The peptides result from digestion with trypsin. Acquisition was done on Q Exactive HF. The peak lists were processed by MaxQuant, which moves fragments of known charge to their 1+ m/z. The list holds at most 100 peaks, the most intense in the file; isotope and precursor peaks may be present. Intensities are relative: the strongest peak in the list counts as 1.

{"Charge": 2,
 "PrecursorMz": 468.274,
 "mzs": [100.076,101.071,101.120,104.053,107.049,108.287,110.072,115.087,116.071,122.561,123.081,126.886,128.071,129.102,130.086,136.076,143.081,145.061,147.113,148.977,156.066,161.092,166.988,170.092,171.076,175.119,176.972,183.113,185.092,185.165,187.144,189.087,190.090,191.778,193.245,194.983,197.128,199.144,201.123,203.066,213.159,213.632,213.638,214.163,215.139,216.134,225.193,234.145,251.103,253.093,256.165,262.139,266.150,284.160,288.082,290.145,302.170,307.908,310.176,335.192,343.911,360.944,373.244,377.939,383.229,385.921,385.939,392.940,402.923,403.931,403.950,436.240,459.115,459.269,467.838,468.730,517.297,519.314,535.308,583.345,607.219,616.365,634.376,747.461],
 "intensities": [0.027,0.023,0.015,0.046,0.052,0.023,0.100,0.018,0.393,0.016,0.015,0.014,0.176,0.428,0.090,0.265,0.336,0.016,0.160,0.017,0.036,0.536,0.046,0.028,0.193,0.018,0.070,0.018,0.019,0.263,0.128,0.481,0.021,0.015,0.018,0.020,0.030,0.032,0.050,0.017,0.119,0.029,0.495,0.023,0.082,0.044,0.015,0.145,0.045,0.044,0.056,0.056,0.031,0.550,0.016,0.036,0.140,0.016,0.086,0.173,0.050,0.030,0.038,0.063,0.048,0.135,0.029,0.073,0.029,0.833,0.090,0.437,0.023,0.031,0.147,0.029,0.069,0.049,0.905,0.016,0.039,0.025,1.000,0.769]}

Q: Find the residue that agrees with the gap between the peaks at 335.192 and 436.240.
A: The step is 101.048; threonine (T) has residue mass 101.048 and matches it.

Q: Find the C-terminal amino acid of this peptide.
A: That is lysine (K).

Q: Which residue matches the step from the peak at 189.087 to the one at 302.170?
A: The step is 113.083; leucine or isoleucine (L/I) has residue mass 113.084 and matches it.

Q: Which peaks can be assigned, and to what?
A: 147.113 y(1) +K, 234.145 y(2) +S, 335.192 y(3) +T, 436.240 y(4) +T, 535.308 y(5) +V, 634.376 y(6) +V, 747.461 y(7) +L, 189.087 b(2) +ST, 302.170 b(3) +L, 129.102 y(1)-H2O, 130.086 y(1)-NH3, 216.134 y(2)-H2O, 517.297 y(5)-H2O, 616.365 y(6)-H2O, 171.076 b(2)-H2O, 284.160 b(3)-H2O, 383.229 b(4)-H2O, 583.345 b(6)-H2O, 161.092 a(2), 459.269 prec-H2O++, 183.113 int. VT-H2O, 185.165 int. LV-CO, 187.144 int. TL-CO, 197.128 int. TL-H2O, 199.144 int. VV, 201.123 int. VT, 213.159 int. LV, 215.139 int. TL, 190.090 b(2) isotope, 214.163 int. LV isotope

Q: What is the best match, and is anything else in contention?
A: STLVVTTSK
Certainty: very high

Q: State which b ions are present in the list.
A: b2 and b3.

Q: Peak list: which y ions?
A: y1, y2, y3, y4, y5, y6 and y7.